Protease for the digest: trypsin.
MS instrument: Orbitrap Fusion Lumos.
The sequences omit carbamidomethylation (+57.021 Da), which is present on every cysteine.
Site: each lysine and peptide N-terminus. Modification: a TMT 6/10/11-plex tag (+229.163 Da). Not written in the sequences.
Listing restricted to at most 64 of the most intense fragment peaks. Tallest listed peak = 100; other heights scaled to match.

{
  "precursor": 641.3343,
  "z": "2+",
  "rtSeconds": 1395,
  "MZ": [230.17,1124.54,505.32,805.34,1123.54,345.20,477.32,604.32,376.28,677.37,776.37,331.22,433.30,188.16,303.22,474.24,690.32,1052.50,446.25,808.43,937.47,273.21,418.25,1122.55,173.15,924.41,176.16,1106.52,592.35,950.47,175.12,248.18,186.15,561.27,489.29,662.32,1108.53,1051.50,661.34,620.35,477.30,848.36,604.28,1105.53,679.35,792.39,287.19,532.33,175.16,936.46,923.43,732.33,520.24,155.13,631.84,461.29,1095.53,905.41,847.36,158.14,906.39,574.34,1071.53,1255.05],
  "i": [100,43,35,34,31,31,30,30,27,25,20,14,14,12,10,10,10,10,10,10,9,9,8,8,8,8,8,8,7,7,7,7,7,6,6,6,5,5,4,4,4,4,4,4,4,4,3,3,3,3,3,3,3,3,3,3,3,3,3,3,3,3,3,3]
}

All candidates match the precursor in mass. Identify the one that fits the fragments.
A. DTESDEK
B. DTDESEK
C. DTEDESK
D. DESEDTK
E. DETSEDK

D, which is DESEDTK. Ion types: b and y; matched: 8 for A, 9 for B, 7 for C, 11 for D and 8 for E.

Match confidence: high
Peak assignments: 230.17 = intact tag, 345.20 = b1, 376.28 = y1, 446.25 = a2, 474.24 = b2, 477.32 = y2, 561.27 = b3, 574.34 = y3-H2O, 592.35 = y3, 662.32 = a4, 690.32 = b4, 805.34 = b5, 808.43 = y5, 906.39 = b6, 937.47 = y6